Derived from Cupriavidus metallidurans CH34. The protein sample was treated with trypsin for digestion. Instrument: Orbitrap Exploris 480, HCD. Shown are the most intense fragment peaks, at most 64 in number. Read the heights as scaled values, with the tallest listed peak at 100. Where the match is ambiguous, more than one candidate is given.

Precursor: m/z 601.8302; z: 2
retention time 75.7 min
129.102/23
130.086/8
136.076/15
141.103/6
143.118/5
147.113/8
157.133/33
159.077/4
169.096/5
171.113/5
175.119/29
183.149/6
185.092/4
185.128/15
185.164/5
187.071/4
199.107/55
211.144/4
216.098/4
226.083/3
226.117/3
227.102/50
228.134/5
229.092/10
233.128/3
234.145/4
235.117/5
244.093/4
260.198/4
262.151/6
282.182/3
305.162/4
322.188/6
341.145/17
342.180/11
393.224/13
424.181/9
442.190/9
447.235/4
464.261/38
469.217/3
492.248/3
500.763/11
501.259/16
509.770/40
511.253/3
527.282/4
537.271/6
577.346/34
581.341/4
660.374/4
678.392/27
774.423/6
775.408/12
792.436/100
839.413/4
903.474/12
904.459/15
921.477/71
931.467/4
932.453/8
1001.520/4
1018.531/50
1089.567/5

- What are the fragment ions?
  175.119 y1
322.188 y2
393.224 y3
464.261 y4
577.346 y5
678.392 y6
792.436 y7
921.477 y8
1018.531 y9
509.770 y9 2+
1089.567 y10
185.128 b2
282.182 b3
305.162 y2-NH3
447.235 y4-NH3
774.423 y7-H2O
775.408 y7-NH3
903.474 y8-H2O
904.459 y8-NH3
500.763 y9-H2O 2+
501.259 y9-NH3 2+
157.133 a2
141.103 AP-CO internal
169.096 AP internal
199.107 PE-CO internal
216.098 NT internal
226.083 EN-H2O internal
227.102 PE internal
244.093 EN internal
341.145 PEN internal
442.190 PENT internal

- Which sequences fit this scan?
  LAPENTLAAFR
Match probability: 99%
Other candidates: none close

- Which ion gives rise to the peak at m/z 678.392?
  m/z 678.392 corresponds to y6, i.e. the last 6 residues (TLAAFR), charge 1+.

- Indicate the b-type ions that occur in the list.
  b2 and b3.